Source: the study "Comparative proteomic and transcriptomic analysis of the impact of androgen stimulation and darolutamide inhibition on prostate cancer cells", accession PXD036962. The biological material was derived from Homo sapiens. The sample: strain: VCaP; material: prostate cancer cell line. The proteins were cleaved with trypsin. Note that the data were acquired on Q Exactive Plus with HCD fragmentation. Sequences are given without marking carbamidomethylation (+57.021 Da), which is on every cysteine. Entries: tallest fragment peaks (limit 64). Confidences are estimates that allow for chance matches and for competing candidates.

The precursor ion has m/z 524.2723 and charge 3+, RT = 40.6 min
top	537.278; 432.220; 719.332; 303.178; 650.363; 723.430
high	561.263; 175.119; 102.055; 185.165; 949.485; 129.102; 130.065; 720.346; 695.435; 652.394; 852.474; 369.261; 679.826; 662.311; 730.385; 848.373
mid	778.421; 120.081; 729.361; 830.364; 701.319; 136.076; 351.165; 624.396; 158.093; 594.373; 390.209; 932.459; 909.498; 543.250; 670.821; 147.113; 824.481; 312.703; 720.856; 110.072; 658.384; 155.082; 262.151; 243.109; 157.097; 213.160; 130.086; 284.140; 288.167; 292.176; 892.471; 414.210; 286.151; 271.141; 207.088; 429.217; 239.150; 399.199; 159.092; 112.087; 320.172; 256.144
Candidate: IVRPWAEGTEEGAR
Match confidence: firm
Chemical formula: C68H107N21O22; Error: +3.3 ppm; Share of listed intensity explained: 58%; Bonds covered: 11 of 13; Source protein: Protein OS-9 (OS9, Q13438); Species: Homo sapiens; Stretches of unproven order: P4-W5, G12-A13
What each peak is: 432.220 y4 | 719.332 y7 | 303.178 y3 | 723.430 b6 | 561.263 y5 | 175.119 y1 | 102.055 imm. E | 185.165 a2 | 695.435 a6 | 652.394 b5 | 852.474 b7 | 369.261 b3 | 679.826 y12++ | 662.311 y6 | 848.373 y8 | 729.361 y13++ | 830.364 y8-H2O | 701.319 y7-H2O | 351.165 y7-H2O++ | 624.396 a5 | 158.093 y1-NH3 | 909.498 b8 | 543.250 y5-H2O | 670.821 y12-H2O++ | 824.481 a7 | 213.160 b2 | 284.140 int(PW) | 892.471 b8-NH3 | 414.210 y4-H2O | 286.151 y3-NH3 | 159.092 imm. W | 112.087 imm. R-NH3 | 256.144 int(PW-CO)
Probable co-eluting peptide: VGNQIFQSR, 2+, precursor 524.78. Ions: 157.097 b2 | 262.151 y2 | 271.141 b3 | 390.209 y3 | 399.199 b4 | 537.278 y4 | 650.363 y5 | 778.421 y6 | 949.485 y8